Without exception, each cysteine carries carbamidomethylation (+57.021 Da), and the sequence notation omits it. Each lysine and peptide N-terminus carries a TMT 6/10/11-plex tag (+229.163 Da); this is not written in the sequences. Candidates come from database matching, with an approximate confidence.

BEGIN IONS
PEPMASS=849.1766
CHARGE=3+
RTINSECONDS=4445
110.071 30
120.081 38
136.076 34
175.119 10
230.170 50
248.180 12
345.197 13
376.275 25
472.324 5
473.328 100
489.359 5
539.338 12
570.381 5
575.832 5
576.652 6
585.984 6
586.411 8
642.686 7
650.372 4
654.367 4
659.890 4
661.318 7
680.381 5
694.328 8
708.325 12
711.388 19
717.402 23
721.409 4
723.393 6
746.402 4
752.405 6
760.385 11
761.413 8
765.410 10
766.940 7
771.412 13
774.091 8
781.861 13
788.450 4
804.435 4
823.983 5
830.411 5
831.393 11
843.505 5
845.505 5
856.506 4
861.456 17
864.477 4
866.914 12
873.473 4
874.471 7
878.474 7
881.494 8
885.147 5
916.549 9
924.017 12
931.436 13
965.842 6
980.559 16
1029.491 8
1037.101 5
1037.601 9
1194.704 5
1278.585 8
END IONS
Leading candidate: ASASSTNLKDVLSNLIPK
Confidence: highly likely, 85%
Explained intensity: 35%
Bond coverage: 7 of 17
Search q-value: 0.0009
From protein: Citrate synthase, mitochondrial (Cs, Q9CZU6)
Order not shown by the fragments: A1-K9, L12-N14
Ions assigned: 376.275 -> y1; 473.328 -> y2; 586.411 -> y3; 659.890 -> b9²⁺; 717.402 -> b10²⁺; 766.940 -> b11²⁺; 924.017 -> b14²⁺; 980.559 -> b15²⁺; 1037.101 -> b16²⁺; 843.505 -> precursor-NH3³⁺; 230.170 -> intact tag; 1037.601 -> b16²⁺ iso1

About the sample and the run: The material is from Mus musculus. Recorded for this sample: strain: C57BL/6N; sex: male and female mixed in TMT set. Protease for the digest: trypsin. Acquisition details: instrument Orbitrap Exploris 240, fragmentation HCD.